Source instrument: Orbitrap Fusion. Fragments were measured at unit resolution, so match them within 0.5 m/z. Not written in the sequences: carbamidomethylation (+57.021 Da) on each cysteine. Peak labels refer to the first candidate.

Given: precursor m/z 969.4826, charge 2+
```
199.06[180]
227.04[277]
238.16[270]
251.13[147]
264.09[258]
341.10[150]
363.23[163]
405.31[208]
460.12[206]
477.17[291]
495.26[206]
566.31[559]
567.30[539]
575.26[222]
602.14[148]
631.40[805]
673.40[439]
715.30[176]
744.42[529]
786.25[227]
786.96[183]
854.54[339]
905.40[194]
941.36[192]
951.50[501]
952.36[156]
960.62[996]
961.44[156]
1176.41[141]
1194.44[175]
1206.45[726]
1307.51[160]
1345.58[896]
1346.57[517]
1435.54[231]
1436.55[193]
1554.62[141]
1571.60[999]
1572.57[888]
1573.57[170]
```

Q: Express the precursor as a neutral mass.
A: Neutral mass: 1936.951 Da; formula: (m/z − 1.00728) × 2.

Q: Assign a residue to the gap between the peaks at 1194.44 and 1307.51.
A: Difference 113.07, in line with leucine or isoleucine (L/I) (residue mass 113.08).

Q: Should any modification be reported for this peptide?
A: Yes, the peptide has a heavy SILAC label on K3, a heavy SILAC label on K15 and a heavy SILAC label on K16.

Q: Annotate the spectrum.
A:
405.31 y(3) +NK[+8.0142]K[+8.0142]
631.40 y(5) +PE
744.42 y(6) +L
495.26 y(8)++ +ED
1345.58 y(11) +PME
1571.60 y(13) +PE
786.25 y(13)++
854.54 y(14)++ +K[+8.0142]
905.40 y(15)++ +T
1194.44 b(10)
1307.51 b(11) +L
1554.62 y(13)-NH3
575.26 b(5)-H2O
1176.41 b(10)-H2O
673.40 y(11)++ or b(6)-NH3
960.62 prec-H2O++
1346.57 y(11) iso1
1572.57 y(13) iso1

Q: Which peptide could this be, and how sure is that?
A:
- ETK[+8.0142]PEPMEEDLPENK[+8.0142]K[+8.0142], probability 0.99